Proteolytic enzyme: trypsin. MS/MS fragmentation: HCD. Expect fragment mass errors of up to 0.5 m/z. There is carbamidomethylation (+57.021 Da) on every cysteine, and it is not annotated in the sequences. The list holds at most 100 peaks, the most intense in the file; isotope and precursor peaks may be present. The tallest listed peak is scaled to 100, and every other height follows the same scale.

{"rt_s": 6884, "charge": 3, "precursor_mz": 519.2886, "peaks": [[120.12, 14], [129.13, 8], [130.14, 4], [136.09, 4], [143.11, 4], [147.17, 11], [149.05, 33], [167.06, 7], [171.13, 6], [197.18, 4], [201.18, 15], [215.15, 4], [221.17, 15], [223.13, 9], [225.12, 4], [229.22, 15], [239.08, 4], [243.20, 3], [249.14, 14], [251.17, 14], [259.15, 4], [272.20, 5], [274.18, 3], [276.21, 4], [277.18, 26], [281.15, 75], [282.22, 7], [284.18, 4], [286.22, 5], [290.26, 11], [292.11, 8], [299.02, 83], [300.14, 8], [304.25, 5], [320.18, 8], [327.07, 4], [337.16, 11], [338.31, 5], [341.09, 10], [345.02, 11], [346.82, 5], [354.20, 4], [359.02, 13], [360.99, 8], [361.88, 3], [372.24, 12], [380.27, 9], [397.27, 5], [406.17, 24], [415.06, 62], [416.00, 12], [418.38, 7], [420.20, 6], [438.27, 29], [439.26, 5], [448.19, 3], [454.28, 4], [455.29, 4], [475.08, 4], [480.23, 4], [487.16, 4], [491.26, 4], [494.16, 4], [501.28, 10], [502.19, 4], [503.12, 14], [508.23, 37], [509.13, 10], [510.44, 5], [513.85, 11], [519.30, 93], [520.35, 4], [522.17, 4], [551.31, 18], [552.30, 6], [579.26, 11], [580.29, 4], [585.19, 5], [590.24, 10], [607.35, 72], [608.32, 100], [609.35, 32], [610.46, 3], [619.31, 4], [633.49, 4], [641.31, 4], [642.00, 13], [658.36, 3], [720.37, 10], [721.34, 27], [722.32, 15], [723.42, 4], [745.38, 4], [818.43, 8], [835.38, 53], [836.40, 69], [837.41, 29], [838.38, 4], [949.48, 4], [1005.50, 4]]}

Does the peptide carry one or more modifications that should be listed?
Yes. Mods: oxidation to kynurenine on W12.

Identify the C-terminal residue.
That is lysine (K).

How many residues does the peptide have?
Peptide length = 13 residues.

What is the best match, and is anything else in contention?
LHEQVLDLGLTW[Trp->Kynurenin]K (confidence 0.90)

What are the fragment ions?
129.13 -> y1-H2O | 147.17 -> y1 | 223.13 -> a2 | 251.17 -> b2 | 320.18 -> y2-NH3 | 337.16 -> y2 | 380.27 -> b3 | 420.20 -> y3-H2O | 438.27 -> y3 | 439.26 -> y3 13C | 491.26 -> b4-NH3 | 503.12 -> b9 2+ | 508.23 -> b4 | 509.13 -> b4 13C | 551.31 -> y4 | 552.30 -> y4 13C | 579.26 -> a5 | 590.24 -> b5-NH3 or y5-H2O | 607.35 -> b5 | 608.32 -> y5 | 609.35 -> y5 13C | 720.37 -> b6 | 721.34 -> y6 | 722.32 -> y6 13C | 818.43 -> y7-H2O or b7-NH3 | 835.38 -> b7 | 836.40 -> y7 | 837.41 -> y7 13C | 949.48 -> y8 | 1005.50 -> b9